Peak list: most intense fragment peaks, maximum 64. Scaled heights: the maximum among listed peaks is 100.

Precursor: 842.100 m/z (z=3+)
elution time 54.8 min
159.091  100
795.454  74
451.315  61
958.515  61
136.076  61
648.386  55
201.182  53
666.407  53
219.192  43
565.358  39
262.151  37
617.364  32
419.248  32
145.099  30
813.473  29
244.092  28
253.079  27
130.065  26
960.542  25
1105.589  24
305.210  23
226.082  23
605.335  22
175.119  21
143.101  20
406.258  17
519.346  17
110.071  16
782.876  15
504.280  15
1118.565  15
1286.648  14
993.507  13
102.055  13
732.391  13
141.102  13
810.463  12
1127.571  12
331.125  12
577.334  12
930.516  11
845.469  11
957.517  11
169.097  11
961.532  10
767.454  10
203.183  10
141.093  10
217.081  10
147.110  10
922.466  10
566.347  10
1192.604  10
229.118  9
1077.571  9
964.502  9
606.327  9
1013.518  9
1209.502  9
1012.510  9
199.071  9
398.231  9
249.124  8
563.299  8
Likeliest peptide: [+304.2054]-TLEFYFSENEFFTNK[+304.2054], 99%
Mods: an iTRAQ 8-plex tag on the N-terminus and an iTRAQ 8-plex tag on K15
Calculated mass: 2523.2783 Da
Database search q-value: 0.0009
Protein match: Nucleosome assembly protein 1-like 4 (C7M84_011268, A0A423T1L6)
Position in protein: 181-195
Organism: Penaeus vannamei
Measured neutral mass: 2523.278 Da
Cleavage: one end was not made by the enzyme
Residues whose order the peaks leave open: E8-E10
Identified fragments:
102.055: imm(E)
136.076: imm(Y)
305.210: whole tag
331.125: int SEN
398.231: y4-18(2+)
406.258: b1
451.315: y1
519.346: b2
565.358: y2
648.386: b3
666.407: y3
767.454: a4
795.454: b4
813.473: y4
930.516: a5
958.515: b5
960.542: y5
1105.589: b6
1192.604: b7

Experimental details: The sample comes from Penaeus vannamei. Experimental condition: material: hepatopancreas; treatment: white spot syndrome virus infection; time: 12 h post infection. The proteins underwent trypsin digestion. Instrument | Q Exactive HF.